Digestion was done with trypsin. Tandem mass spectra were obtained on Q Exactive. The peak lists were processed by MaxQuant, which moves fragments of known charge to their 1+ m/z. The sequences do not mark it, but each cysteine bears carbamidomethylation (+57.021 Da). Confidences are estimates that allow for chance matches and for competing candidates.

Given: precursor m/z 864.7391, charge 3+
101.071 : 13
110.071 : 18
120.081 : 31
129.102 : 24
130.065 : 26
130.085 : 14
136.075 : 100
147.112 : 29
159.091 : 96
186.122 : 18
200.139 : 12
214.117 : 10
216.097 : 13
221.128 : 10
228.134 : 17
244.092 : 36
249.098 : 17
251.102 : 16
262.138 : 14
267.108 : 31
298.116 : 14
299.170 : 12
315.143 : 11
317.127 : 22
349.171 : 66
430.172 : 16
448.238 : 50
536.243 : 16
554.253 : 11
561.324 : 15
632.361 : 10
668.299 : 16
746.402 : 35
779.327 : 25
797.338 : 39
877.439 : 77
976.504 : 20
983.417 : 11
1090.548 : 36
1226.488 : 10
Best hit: EHTSVNEWQDYLNVMNAIVSDK, 99%
Modifications: none
Explained intensity: 91%
Order not shown by the fragments: E1-H2, T3-V5, Q9-D10, Y11-L12
Assignments:
ion	m/z
imm. Y	136.075
imm. W	159.091
y8	877.439
y3	349.171
y4	448.238
b7	797.338
internal-NE	244.092
y10	1090.548
y7	746.402
b2	267.108
y1	147.112
b7-H2O	779.327
y1-H2O	129.102
internal-MNA	317.127
y9	976.504
imm. H	110.071
internal-VN-CO	186.122
internal-LN	228.134
b2-H2O	249.098
internal-NEW	430.172
b6	668.299
b5-H2O	536.243
y5	561.324
y1-NH3	130.085
y2	262.138
imm. Q	101.071
internal-NE-CO	216.097
internal-LN-CO	200.139
internal-NAI	299.170
b8	983.417
b5	554.253
internal-WQ	315.143
internal-VN	214.117
y6	632.361
b10	1226.488